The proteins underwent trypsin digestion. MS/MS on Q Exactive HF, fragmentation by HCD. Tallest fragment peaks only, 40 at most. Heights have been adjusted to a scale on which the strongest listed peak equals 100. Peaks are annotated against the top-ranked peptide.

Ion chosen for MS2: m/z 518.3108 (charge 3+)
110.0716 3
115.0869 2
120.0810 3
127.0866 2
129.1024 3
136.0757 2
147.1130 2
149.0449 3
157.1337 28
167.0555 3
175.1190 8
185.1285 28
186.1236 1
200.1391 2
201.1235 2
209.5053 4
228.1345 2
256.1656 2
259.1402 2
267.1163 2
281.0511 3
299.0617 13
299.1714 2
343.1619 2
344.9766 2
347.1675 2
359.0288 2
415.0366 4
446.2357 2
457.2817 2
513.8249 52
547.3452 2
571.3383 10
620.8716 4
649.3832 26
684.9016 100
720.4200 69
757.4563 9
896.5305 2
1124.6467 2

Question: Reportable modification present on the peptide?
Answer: No, there is none to report.

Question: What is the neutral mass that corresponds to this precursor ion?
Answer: 1551.911 Da, the result of (m/z minus 1.00728) times 3.

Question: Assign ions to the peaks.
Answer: 175.1190 y1 +R; 757.4563 y7; 457.2817 y8++ +R; 513.8249 y9++ +I; 571.3383 y10++ +D; 620.8716 y11++ +V; 649.3832 y12++ +G; 684.9016 y13++ +A; 720.4200 y14++ +A; 185.1285 b2 +IA; 256.1656 b3 +A; 259.1402 y2-NH3; 896.5305 y8-NH3; 1124.6467 y10-NH3; 157.1337 a2; 201.1235 internal VT; 228.1345 internal AGV; 299.1714 internal AAGV; 343.1619 internal AGVD

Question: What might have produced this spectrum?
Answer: IAAGVDIRPTIAVTR, probability 99%

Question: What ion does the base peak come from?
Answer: At m/z 684.9016: y13++, corresponding to the last 13 residues (AGVDIRPTIAVTR), charge 2+.

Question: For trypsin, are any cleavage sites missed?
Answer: Zero.

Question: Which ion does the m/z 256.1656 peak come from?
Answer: m/z 256.1656 is labelled b3, which refers to the first 3 residues (IAA), charge 1+.

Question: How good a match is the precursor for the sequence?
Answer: Against the calculated m/z of 518.3105, the error is +0.6 ppm.